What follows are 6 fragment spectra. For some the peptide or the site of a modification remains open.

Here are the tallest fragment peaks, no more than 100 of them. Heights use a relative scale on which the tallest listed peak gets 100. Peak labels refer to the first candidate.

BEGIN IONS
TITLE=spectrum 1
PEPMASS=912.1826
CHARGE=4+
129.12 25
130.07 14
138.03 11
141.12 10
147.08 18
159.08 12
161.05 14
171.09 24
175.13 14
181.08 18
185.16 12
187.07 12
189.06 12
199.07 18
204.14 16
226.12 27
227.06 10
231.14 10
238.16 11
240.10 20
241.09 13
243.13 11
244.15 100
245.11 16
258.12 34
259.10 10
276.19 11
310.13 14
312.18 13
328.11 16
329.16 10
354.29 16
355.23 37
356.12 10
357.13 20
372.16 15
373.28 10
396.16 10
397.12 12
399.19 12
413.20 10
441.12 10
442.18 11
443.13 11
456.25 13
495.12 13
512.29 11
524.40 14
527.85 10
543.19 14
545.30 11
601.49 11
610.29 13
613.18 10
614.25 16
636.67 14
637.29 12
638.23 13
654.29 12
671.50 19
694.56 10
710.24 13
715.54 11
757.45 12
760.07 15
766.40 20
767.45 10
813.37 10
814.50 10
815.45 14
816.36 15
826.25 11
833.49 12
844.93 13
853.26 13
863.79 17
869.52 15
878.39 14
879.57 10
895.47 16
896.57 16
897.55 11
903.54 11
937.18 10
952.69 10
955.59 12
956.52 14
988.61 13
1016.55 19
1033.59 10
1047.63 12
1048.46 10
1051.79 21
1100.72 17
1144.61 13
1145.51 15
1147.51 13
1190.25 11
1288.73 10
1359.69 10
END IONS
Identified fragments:
147.08  y1 +K
244.15  y2 +P
372.16  y3 +Q
614.25  y5 +EI
895.47  y8 +PAL
937.18  y18++
1100.72  y21++ +PTE
189.06  b2 +TS
276.19  b3 +S
1359.69  b13
129.12  y1-H2O
226.12  y2-H2O
355.23  y3-NH3
171.09  b2-H2O
258.12  b3-H2O
357.13  b4-H2O
456.25  b5-H2O
161.05  a2
601.49  b11++ or y17+++
356.12  y3-NH3 isotope
Match: TSSVVEEHFQGSASPTEAATPAAGDRS[Phospho]PALEIQPK
Posterior probability: 0.80
Not ruled out: TSSVVEEHFQGSASPTEAAT[Phospho]PAAGDRSPALEIQPK (0.15)

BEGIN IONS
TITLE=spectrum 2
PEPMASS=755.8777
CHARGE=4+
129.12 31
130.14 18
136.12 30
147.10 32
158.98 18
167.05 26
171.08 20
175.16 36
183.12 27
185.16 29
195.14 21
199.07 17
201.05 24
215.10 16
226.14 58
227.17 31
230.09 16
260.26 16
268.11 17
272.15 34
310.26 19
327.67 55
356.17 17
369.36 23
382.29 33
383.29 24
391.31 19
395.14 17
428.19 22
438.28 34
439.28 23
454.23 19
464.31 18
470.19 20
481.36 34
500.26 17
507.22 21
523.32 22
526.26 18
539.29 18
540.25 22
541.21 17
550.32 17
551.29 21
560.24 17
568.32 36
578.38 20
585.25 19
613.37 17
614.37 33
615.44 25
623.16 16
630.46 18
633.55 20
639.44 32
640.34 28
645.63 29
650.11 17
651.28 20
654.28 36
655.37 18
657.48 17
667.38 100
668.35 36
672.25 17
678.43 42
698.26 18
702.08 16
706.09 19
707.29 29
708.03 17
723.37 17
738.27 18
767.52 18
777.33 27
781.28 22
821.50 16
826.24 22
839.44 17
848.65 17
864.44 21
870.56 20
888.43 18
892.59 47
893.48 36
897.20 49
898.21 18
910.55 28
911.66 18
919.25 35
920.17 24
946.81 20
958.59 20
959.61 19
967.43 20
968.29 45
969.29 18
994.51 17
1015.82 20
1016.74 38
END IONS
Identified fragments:
175.16  y1 +R
272.15  y2 +P
654.28  y5 +PER
327.67  y5++
968.29  y17++
1016.74  y18++ +P
568.32  b5
667.38  b6 +V
892.59  b8 +PQ
539.29  y4-H2O
550.32  b5-H2O
551.29  b5-NH3
919.25  y16++ or y17-H3PO4++
655.37  y5 isotope
668.35  b6 isotope
Match: WPQGVVPQPPPSTPATTEITTT[Phospho]PERPR
Posterior probability: 0.60
Not ruled out: WPQGVVPQPPPSTPATTEIT[Phospho]TTPERPR (0.15); WPQGVVPQPPPSTPATTEITT[Phospho]TPERPR (0.10); WPQGVVPQPPPST[Phospho]PATTEITTTPERPR (0.05)

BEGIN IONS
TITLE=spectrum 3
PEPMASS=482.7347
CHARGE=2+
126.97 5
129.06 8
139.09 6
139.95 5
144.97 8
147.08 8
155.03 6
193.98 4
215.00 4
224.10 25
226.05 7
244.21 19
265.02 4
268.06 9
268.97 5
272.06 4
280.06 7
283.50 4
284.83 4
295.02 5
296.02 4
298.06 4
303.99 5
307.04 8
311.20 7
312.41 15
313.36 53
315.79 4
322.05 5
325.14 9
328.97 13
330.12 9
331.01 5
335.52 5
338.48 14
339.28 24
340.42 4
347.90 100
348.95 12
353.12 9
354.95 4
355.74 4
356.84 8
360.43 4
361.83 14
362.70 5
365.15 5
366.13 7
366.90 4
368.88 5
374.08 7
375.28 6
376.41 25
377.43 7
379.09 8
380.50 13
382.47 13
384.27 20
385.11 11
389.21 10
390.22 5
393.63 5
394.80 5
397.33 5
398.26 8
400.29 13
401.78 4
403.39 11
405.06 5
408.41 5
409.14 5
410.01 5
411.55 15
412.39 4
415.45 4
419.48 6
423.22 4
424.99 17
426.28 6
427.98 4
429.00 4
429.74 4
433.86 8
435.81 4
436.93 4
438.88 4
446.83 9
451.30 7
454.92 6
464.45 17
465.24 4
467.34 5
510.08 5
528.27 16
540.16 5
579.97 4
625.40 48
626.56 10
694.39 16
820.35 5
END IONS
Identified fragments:
147.08  y1 +K
244.21  y2 +P
400.29  y3 +R
528.27  y4 +Q
625.40  y5 +P
313.36  y5++
129.06  y1-H2O
694.39  y6-H3PO4
347.90  y6-H3PO4++
155.03  b2-H2O
322.05  b3-H2O
339.28  b4-H3PO4
467.34  b5-H3PO4
626.56  y5 isotope
Match: ATS[Phospho]PQRPK
Posterior probability: 0.90
Not ruled out: AT[Phospho]SPQRPK (0.10)
Formula: C37H66N13O15P

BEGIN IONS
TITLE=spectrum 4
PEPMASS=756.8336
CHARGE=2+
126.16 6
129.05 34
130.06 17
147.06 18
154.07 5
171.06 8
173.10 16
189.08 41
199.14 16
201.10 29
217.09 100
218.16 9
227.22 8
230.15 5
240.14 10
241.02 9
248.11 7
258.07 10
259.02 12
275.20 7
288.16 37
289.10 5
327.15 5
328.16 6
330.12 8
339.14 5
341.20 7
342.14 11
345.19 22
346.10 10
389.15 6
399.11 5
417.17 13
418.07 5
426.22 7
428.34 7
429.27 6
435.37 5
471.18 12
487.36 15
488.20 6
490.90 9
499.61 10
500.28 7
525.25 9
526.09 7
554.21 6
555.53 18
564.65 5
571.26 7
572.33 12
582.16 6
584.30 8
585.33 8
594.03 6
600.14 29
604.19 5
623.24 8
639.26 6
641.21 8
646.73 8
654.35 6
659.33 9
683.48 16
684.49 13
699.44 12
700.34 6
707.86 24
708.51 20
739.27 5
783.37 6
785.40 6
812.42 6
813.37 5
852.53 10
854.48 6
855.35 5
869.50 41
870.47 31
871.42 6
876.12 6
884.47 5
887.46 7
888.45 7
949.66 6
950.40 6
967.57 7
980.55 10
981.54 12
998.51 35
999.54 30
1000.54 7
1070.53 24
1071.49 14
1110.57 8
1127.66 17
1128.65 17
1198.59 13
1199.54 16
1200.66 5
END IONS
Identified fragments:
147.06  y1 +K
248.11  y2 +T
345.19  y3 +P
967.57  y8
217.09  b2 +SE
288.16  b3 +A
417.17  b4 +E
129.05  y1-H2O
230.15  y2-H2O
327.15  y3-H2O
328.16  y3-NH3
428.34  y4-H3PO4
584.30  y5-H3PO4
683.48  y6-H3PO4
812.42  y7-H3PO4
869.50  y8-H3PO4
950.40  y8-NH3
998.51  y9-H3PO4
1127.66  y10-H3PO4
1198.59  y11-H3PO4
199.14  b2-H2O
399.11  b4-H2O
1070.53  b10-H3PO4
189.08  a2
389.15  a4
707.86  precursor-H3PO4++
418.07  b4 isotope
1071.49  b10-H3PO4 isotope
Match: SEAEEGEVRT[Phospho]PTK
Posterior probability: 0.98
Not ruled out: none
Formula: C58H98N17O28P

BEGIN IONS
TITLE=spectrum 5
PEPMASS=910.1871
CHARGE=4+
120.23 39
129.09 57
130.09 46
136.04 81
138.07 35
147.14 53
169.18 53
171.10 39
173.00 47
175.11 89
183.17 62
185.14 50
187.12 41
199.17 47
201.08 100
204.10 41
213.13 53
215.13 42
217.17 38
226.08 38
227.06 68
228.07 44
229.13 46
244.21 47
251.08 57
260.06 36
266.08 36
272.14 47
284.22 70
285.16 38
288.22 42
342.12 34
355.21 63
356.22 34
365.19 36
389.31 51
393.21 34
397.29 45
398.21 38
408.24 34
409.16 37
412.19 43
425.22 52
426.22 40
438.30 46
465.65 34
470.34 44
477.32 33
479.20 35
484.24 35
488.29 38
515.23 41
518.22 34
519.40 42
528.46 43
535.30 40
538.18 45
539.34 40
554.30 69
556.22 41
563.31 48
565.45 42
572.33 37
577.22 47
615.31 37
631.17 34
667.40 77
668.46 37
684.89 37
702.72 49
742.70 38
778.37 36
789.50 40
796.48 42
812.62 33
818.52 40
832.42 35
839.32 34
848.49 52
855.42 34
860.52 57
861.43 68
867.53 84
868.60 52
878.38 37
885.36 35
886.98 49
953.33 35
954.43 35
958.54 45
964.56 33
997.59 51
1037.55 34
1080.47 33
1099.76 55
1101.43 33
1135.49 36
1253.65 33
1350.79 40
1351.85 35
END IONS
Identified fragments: nothing assigned
Match: no reliable match

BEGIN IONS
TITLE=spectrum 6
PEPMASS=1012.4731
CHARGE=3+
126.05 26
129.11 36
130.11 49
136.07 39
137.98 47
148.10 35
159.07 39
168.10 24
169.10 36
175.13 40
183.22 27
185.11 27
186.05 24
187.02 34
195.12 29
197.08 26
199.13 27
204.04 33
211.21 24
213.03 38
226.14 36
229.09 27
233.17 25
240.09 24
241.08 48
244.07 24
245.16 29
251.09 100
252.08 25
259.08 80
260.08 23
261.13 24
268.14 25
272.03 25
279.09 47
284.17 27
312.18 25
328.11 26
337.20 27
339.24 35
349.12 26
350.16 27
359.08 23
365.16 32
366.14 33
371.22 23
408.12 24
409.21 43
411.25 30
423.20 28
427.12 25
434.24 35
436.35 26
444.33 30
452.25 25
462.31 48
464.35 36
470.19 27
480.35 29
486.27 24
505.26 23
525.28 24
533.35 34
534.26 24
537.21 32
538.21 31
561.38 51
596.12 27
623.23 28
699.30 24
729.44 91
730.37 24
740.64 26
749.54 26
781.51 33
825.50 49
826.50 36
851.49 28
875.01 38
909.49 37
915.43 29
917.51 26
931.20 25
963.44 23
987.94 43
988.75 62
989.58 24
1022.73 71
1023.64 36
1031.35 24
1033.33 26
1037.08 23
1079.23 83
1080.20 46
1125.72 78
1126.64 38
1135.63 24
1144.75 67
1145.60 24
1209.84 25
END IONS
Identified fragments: nothing assigned
Match: none found

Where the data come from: The sample is from Mus musculus. The data come from Orbitrap Fusion Lumos. Fragment masses are of low resolution, good to about 0.5 m/z.